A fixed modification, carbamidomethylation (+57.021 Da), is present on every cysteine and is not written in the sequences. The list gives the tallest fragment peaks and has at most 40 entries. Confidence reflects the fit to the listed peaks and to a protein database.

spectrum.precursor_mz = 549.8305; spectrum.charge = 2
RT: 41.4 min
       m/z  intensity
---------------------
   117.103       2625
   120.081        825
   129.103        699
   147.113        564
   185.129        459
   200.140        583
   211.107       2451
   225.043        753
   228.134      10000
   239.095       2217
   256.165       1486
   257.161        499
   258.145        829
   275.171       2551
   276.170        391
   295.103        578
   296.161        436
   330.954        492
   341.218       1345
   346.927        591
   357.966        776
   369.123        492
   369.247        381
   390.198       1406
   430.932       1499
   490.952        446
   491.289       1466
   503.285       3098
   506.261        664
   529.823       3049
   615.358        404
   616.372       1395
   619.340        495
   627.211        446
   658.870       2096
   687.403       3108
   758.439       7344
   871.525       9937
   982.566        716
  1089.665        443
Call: VQIAAILDQK
Confidence: 99%
Alternatives: -
Protein: RUN and FYVE domain-containing protein 2 (RUFY2, Q8WXA3)
Precursor neutral mass: 1097.646 Da
Residues the ladder does not order: V1-Q2
Annotation: 129.10 y1-H2O+ | 147.11 y1+ | 185.13 internal IA | 200.14 a2+ | 211.11 b2-NH3+ | 228.13 b2+ | 256.17 internal IAA | 257.16 y2-H2O+ | 258.15 y2-NH3+ | 275.17 y2+ | 341.22 b3+ | 369.25 internal IAAI | 390.20 y3+ | 491.29 y9-H2O++ | 503.29 y4+ | 616.37 y5+ | 687.40 y6+ | 758.44 y7+ | 871.53 y8+ | 982.57 y9-NH3+

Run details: Sample species: Homo sapiens. Fragmented by HCD.